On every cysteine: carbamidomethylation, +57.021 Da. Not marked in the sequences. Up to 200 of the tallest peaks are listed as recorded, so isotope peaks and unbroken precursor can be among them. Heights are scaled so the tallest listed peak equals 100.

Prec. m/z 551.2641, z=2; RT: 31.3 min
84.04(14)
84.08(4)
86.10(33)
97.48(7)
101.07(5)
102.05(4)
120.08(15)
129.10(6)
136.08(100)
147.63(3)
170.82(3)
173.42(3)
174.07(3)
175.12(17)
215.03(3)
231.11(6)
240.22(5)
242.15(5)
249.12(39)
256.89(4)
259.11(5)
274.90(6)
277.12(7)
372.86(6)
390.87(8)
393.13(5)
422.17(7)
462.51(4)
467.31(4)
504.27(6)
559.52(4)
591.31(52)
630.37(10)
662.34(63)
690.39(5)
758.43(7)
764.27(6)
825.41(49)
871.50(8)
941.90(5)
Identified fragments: 175.12 y1 +R, 504.27 y4 +ETV, 591.31 y5 +S, 662.34 y6 +A, 825.41 y7 +Y, 277.12 b2 +EF, 259.11 b2-H2O, 422.17 b3-H2O, 102.05 a1, 249.12 a2, 84.04 imm(E-H2O), 120.08 imm(F), 136.08 imm(Y)
ID: EFYASETVR (high)
PTMs: none; Elemental formula: C49H72N12O17; Theoretical neutral mass: 1100.5138 Da; Precursor error: -0.2 ppm; Intensity explained: 69%; Order not fixed by the main ion series: E1-F2, E6-V8

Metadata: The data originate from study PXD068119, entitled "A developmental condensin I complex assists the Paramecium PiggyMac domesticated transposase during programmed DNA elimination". The sample comes from Paramecium tetraurelia. Digestion was done with trypsin. The peptides were measured on timsTOF Pro 2.